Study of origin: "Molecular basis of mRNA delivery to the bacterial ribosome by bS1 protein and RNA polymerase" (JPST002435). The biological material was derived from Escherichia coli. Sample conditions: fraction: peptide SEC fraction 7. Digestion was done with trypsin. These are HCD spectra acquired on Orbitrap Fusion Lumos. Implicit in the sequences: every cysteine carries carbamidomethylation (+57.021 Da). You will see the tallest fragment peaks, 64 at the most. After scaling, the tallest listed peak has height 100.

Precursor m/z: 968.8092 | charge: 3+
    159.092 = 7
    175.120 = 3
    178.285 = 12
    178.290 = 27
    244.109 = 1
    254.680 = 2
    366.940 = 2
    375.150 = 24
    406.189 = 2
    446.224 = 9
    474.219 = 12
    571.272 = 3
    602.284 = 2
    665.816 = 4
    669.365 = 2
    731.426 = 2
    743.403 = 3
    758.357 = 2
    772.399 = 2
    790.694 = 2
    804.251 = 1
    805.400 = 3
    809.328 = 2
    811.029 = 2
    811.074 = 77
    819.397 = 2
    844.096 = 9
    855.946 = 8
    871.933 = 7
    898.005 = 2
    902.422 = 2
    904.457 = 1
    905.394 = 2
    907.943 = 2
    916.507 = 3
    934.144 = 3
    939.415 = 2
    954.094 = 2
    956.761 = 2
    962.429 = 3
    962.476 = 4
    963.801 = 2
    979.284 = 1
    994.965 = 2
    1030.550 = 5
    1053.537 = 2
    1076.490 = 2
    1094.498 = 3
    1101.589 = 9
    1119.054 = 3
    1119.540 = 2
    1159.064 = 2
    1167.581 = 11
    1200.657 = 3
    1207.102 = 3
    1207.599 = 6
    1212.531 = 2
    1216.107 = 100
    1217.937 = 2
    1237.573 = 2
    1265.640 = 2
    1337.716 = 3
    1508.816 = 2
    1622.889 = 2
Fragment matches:
175.120 y1
406.189 y3
731.426 y6
916.507 y8
1030.550 y9
1101.589 y10
1200.657 y11
1337.716 y12
669.365 y12++
1622.889 y15
1053.537 y20++
1119.054 y21++
1167.581 y22++
1216.107 y23++
1265.640 y24++
844.096 y24+++
375.150 b3
474.219 b4
571.272 b5
902.422 b17++
994.965 b19++
904.457 y17-NH3++
1159.064 y22-NH3++
1207.102 y23-H2O++
1207.599 y23-NH3++
446.224 a4
244.109 int GW
159.092 immonium W
Matches:
* MGWVPPMGSHSDALTHVANGQIVICAR: 99%
PTMs: only the fixed ones
Formula: C125H198N38O36S3
Calculated mass: 2903.3993 Da
Error: +2.2 ppm
Intensity explained: 54%
Bonds covered: 14 of 26
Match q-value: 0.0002
Protein match: Recombination-associated protein RdgC (rdgC, Q8XEA1)
Location: 43-69
Precursor neutral mass: 2903.406 Da
Order taken from the database: M1-W3, G8-D12, A13-T15, G20-Q21, I22-I24, C25-A26